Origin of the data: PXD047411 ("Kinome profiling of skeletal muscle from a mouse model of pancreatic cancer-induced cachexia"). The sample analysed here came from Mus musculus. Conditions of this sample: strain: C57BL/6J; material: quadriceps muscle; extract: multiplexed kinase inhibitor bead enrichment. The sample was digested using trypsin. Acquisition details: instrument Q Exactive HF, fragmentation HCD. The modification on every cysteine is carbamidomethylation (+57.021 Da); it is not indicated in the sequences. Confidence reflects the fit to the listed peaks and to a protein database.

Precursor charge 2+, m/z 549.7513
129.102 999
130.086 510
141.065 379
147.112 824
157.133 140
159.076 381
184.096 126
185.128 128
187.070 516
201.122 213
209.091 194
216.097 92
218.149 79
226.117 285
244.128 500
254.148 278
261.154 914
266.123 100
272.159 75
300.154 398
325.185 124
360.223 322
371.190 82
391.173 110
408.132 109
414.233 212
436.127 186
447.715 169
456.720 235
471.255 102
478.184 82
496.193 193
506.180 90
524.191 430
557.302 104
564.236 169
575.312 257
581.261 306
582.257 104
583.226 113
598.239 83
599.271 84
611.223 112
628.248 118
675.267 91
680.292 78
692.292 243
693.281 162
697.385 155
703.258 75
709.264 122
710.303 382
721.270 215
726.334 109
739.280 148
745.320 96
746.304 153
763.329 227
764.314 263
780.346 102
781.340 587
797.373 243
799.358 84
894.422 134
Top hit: ADIAESQVNK and an aluminium ion in place of three protons (+23.958 Da), position not fixed by the fragments (fairly high, 90%)
Observed mass: 1097.488 Da
Identified fragments: 129.10 -> y1-18; 130.09 -> y1-17; 147.11 -> y1; 157.13 -> int IA-28; 159.08 -> a2; 185.13 -> int IA; 187.07 -> b2; 216.10 -> int SQ; 244.13 -> y2-17; 261.15 -> y2; 272.16 -> a3; 300.15 -> b3; 360.22 -> y3; 371.19 -> b4; 391.17 -> y7-18^2; 447.72 -> y8-18^2; 456.72 -> y8^2; 471.26 -> y4-17; 496.19 -> a5; 506.18 -> b5-18; 524.19 -> b5; 557.30 -> y5-18; 575.31 -> y5; 583.23 -> a6; 611.22 -> b6; 710.30 -> y6-18; 721.27 -> b7-18; 739.28 -> b7; 781.34 -> y7-18; 894.42 -> y8-18